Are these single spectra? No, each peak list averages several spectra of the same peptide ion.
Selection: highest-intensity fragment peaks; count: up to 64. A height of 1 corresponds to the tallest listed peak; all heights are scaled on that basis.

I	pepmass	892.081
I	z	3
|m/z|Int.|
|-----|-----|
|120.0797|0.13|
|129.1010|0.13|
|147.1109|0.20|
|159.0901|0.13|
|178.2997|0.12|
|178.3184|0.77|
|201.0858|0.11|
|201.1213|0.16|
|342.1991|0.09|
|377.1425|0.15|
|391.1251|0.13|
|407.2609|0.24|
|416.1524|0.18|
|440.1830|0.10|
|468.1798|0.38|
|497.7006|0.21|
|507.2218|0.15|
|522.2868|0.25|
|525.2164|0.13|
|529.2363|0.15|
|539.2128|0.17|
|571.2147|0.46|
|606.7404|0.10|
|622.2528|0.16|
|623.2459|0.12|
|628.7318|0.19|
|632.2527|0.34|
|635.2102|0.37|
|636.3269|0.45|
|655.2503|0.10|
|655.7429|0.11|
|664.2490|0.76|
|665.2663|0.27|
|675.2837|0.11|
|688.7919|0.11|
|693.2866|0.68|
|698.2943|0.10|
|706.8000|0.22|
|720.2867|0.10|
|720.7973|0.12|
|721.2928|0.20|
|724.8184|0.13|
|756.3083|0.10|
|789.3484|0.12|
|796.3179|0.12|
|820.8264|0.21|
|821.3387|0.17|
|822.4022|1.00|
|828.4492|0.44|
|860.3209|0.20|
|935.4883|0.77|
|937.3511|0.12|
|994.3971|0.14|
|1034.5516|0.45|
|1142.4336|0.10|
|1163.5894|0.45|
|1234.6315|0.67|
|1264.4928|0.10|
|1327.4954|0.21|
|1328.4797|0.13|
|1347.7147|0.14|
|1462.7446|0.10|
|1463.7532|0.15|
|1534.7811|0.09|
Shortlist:
- AN(+0.98)SGHPGAPM(+15.99)GM(+15.99)ADIAEVLWNDFLK	secure
Molecular formula: C117H176N30O38S2; Explained intensity: 72%; Stretches of unproven order: A1-H5, P6-G7, P9-G11, F23-L24
Peak assignments:
147.1109 y1 +K
407.2609 y3 +FL
522.2868 y4 +D
636.3269 y5 +N
822.4022 y6 +W
935.4883 y7 +L
1034.5516 y8 +V
1163.5894 y9 +E
1234.6315 y10 +A
1347.7147 y11 +I
1462.7446 y12 +D
468.1798 b5
622.2528 b7 +PG
693.2866 b8 +A
994.3971 b11 +PM(+15.99)G
497.7006 b11++
571.2147 b12++ +M(+15.99)
606.7404 b13++ +A
1327.4954 b14 +D
664.2490 b14++
720.7973 b15++ +I
756.3083 b16++ +A
820.8264 b17++ +E
129.1010 y1-H2O
675.2837 b8-H2O
655.2503 b14-H2O++
655.7429 b14-NH3++
440.1830 a5
201.0858 AE internal
342.1991 EVL internal
377.1425 NDF internal
391.1251 GM(+15.99)AD internal
416.1524 WND internal
529.2363 LWND internal
635.2102 PM(+15.99)GM(+15.99)AD internal
120.0797 imm(F)
159.0901 imm(W)
623.2459 b7 isotope
721.2928 b15++ isotope
821.3387 b17++ isotope
1328.4797 b14 isotope
1463.7532 y12 isotope

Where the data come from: The biological material was derived from Escherichia coli. Peptide fragmentation: HCD.